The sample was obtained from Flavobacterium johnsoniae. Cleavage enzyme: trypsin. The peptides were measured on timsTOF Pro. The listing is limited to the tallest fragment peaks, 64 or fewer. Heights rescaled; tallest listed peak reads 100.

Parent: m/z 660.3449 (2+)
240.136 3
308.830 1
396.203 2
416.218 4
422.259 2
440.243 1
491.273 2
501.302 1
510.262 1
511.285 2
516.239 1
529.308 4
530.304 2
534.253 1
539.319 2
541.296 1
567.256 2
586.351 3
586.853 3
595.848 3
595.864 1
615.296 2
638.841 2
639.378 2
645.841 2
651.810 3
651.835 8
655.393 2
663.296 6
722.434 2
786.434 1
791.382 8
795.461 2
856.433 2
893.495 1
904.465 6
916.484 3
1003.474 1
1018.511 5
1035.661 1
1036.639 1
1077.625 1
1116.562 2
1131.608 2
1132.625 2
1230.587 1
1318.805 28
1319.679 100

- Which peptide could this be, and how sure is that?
  TSLNLKEEETR
Reliability: confident

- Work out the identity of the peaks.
  396.203 = y6^2 | 416.218 = b4 | 501.302 = a5 | 511.285 = b5-H2O | 516.239 = y4-H2O | 529.308 = b5 | 534.253 = y4 | 639.378 = b6-H2O | 651.835 = p-NH3^2 | 663.296 = y5 | 786.434 = b7 | 791.382 = y6 | 904.465 = y7 | 1018.511 = y8 | 1131.608 = y9 | 1319.679 = p

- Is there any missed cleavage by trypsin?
  1 in total, after K6.

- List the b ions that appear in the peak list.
  b4, b5 and b7.